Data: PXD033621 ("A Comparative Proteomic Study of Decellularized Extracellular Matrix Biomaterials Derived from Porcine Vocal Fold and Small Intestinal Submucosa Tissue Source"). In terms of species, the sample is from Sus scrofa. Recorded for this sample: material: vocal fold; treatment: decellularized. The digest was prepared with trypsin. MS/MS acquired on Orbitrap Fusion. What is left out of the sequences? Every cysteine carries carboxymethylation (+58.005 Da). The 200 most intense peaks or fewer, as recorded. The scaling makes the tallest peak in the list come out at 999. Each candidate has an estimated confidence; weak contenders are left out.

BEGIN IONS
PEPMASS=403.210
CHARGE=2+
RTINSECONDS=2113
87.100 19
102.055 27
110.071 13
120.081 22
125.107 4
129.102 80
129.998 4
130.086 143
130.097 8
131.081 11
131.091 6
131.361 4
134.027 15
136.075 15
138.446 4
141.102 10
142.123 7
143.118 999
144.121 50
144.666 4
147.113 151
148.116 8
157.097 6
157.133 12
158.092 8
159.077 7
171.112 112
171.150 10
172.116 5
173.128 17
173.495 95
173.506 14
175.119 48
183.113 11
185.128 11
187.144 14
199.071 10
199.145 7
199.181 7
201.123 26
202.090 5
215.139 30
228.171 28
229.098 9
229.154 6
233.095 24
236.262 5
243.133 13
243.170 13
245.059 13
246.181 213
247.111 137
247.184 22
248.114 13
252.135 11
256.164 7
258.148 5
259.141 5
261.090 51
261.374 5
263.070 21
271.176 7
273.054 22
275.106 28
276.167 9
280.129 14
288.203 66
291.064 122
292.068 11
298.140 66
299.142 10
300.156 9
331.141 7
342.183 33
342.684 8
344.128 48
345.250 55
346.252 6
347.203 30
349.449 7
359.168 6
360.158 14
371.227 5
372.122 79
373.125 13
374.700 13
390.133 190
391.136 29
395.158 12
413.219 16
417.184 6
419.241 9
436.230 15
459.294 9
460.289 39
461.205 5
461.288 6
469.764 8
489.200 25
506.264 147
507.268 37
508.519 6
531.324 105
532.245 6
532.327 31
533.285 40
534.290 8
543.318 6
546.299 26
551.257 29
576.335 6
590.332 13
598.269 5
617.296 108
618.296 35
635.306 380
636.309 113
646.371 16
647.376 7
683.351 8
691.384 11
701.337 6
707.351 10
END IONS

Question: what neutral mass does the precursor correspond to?
By the relation M = (m/z − 1.00728) × 2, M is 804.405 Da.

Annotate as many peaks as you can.
ion	m/z
imm(E)	102.06
y1-H2O	129.10
y1-NH3	130.09
y1-NH3 M+1	131.09
a2	143.12
a2 M+1	144.12
y1	147.11
y1 M+1	148.12
b2	171.11
int VV-CO	171.15
b2 M+1	172.12
int VV	199.15
int LE-CO	215.14
y2-H2O	228.17
y2-NH3	229.15
int CV-CO	233.10
int LE	243.13
y2	246.18
y2 M+1	247.18
int CV	261.09
int EC-CO	263.07
int EC-H2O	273.05
int EC	291.06
int EC M+1	292.07
b3	300.16
y3	345.25
y3 M+1	346.25
int CVV	360.16
int ECV-H2O	372.12
int ECV-H2O M+1	373.13
y6(2+)	374.70
int ECV	390.13
int ECV M+1	391.14
int ECVV	489.20
y4	506.26
y4 M+1	507.27
y5-H2O	617.30
y5-H2O M+1	618.30
y5	635.31
y5 M+1	636.31

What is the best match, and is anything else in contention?
GLECVVK - 99%

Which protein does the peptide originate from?
Titin (A0A480SN35), residues 15794 to 15800; the same sequence is also encoded elsewhere (other genes: 19).

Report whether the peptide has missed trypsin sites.
None.

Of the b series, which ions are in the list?
b2 and b3.

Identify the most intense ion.
The ion a2 gives the peak at m/z 143.118; it corresponds to the first 2 residues (GL), charge 1+, minus CO.